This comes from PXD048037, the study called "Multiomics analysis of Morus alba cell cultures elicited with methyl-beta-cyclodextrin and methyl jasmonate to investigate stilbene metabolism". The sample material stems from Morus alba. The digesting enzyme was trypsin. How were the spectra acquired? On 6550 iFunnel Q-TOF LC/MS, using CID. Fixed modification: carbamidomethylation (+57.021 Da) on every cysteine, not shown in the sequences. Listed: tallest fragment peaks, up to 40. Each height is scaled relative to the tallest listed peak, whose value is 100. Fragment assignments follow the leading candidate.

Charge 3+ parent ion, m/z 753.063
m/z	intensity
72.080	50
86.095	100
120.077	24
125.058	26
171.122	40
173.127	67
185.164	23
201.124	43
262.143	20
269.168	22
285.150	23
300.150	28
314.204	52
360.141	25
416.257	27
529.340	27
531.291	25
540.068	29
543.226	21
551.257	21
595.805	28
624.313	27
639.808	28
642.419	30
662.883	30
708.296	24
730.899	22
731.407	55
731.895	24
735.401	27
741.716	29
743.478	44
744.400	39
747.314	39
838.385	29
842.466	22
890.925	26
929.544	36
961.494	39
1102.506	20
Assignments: 86.095 (Imm-L/I), 743.478 (y6), 929.544 (y8), 642.419 (y5), 529.340 (y4), 416.257 (y3), 551.257 (b10 2+)
Suggested sequence: LMHEAGYEIGNLDATLILQR [90%]
Cleavages seen: 6 of 19
Precursor neutral mass: 2256.167 Da
Order not shown by the fragments: L1-G10, N11-L12, D13-A14, L18-R20